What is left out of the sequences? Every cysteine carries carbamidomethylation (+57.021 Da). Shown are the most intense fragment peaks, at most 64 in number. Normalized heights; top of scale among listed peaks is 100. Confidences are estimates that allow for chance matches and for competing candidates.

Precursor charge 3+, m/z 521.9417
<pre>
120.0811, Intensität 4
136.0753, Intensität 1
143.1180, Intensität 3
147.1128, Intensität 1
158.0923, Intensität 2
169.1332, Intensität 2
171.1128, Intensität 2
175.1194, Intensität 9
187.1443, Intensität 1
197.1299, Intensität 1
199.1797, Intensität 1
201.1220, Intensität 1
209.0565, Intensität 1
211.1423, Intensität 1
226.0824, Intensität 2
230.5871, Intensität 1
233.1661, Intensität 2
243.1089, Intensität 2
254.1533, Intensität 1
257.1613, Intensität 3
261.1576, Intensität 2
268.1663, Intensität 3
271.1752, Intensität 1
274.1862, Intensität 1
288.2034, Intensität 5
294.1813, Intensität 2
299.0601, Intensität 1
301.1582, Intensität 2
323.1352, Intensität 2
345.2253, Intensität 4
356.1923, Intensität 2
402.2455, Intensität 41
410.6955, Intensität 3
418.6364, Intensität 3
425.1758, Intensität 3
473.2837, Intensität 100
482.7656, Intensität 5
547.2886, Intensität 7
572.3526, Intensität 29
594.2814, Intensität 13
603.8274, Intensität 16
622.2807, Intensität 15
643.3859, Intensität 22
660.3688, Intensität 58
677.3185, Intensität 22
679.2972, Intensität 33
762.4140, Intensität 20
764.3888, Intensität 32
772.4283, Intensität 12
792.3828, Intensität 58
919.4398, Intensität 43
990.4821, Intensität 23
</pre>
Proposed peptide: NQLLEGIEAVAGAVR + an aluminium ion in place of three protons (+23.958 Da) (site open), probability 0.90
Protein match: Putative chaperonin cpn60 (BN1205_090700, B6KFE8) | Position in protein: 107-121 | Organism: Toxoplasma gondii
Peak assignments: 175.1194 = y1; 274.1862 = y2; 345.2253 = y3; 402.2455 = y4; 473.2837 = y5; 572.3526 = y6; 643.3859 = y7; 772.4283 = y8; 243.1089 = b2; 356.1923 = b3; 622.2807 = b5; 679.2972 = b6; 792.3828 = b7; 158.0923 = y1-NH3; 257.1613 = y2-NH3; 226.0824 = b2-NH3; 594.2814 = a5; 764.3888 = a7; 143.1180 = GI-CO internal; 171.1128 = GI internal

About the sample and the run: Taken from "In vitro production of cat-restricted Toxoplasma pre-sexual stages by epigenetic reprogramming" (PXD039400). Species in the dataset: Homo sapiens and Toxoplasma gondii RH. Sample conditions: strain: RH AP2XII-1 mAID / AP2XI-2 mAID; material: infected human foreskin fibroblast cells; genotype: AP2XII-1 and AP2XI-2 conditional double knockdown (auxin-inducible degron); treatment: indole-3-acetic acid (AP2 depletion); time: 48 h; medium: DMEM with 10% fetal bovine serum. The peptides result from digestion with trypsin. For these measurements the instrument was Q Exactive HF.